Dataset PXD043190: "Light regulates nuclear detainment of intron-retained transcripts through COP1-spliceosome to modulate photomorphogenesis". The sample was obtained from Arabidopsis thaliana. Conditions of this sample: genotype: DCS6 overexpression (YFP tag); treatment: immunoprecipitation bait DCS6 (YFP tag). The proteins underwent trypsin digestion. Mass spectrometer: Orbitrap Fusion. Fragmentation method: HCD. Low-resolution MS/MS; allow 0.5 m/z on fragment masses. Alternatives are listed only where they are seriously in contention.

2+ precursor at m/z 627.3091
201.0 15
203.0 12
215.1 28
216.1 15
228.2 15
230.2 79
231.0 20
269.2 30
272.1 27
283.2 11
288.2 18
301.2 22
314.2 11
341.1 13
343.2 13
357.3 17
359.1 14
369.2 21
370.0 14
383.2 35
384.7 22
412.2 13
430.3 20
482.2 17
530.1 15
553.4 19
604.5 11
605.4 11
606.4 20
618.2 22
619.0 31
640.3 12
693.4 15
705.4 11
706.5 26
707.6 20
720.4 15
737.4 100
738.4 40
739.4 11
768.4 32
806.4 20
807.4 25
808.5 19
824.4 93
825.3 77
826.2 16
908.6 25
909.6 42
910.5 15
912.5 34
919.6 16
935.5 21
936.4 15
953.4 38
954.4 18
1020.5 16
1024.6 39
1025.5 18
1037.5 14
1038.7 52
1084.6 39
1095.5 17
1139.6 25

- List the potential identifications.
  1. SAAAESPSAVNHL (0.99)

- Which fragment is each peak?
  230.2 = b3; 269.2 = y2; 283.2 = b4-H2O; 301.2 = b4; 369.2 = y7++; 383.2 = y3; 412.2 = b5-H2O; 430.3 = b5; 482.2 = y4; 553.4 = y5; 618.2 = precursor-H2O++; 640.3 = y6; 720.4 = y7-NH3; 737.4 = y7; 738.4 = y7 iso1; 806.4 = y8-H2O; 807.4 = y8-NH3; 824.4 = y8; 953.4 = y9; 954.4 = y9 iso1; 1024.6 = y10; 1025.5 = y10 iso1; 1095.5 = y11

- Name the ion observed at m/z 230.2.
  Peak m/z 230.2 -> b3: the first 3 residues (SAA), charge 1+.

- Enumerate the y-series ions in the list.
  y2, y3, y4, y5, y6, y7, y8, y9, y10 and y11.

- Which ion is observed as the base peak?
  Identity of m/z 737.4: y7 - the last 7 residues (PSAVNHL), charge 1+.

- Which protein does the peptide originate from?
  Transducin/WD40 repeat-like superfamily protein (TWD40-2, F4KIH8), residues 107 to 119 (not unique: other genes encoding it, 5).